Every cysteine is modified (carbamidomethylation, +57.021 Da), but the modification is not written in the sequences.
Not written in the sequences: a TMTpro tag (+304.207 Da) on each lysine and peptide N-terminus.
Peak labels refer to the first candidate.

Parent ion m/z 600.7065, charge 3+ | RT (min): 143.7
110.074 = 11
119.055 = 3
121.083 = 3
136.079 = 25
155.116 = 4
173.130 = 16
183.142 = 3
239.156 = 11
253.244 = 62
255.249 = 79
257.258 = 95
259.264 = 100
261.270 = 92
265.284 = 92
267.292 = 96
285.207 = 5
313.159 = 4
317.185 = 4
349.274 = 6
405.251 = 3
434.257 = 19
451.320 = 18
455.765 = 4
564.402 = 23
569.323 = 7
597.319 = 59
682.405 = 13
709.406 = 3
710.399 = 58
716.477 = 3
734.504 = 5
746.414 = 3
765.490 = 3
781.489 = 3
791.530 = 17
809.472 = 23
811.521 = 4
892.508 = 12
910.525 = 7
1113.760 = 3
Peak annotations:
  451.320 y1
  564.402 y2
  734.504 y4
  791.530 y5
  434.257 b1
  597.319 b2
  710.399 b3
  809.472 b4
  910.525 b5
  892.508 b5-H2O
  569.323 a2
  682.405 a3
First choice: EYIVTVGGLLK (secure)
Mods: only the fixed ones | Chemical formula: C72[13C]14H144N14[15N]4O22 | Theoretical neutral mass: 1799.1054 Da | Explained intensity: 26% | Cleavages seen: 9 of 10 | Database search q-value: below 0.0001 | Protein match: Poly [ADP-ribose] polymerase (Parp14, A0A9J7FTT6) | Location: 1270-1280 | Species: Cricetulus griseus

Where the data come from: The sample material stems from Cricetulus griseus. Recorded for this sample: run type: fraction series; strain: CHO-K1 GS; material: cells; extract: tryptic peptides, high pH reversed-phase fraction; fraction: fraction 4. Enzyme used for proteolysis: trypsin. Instrument: timsTOF Pro.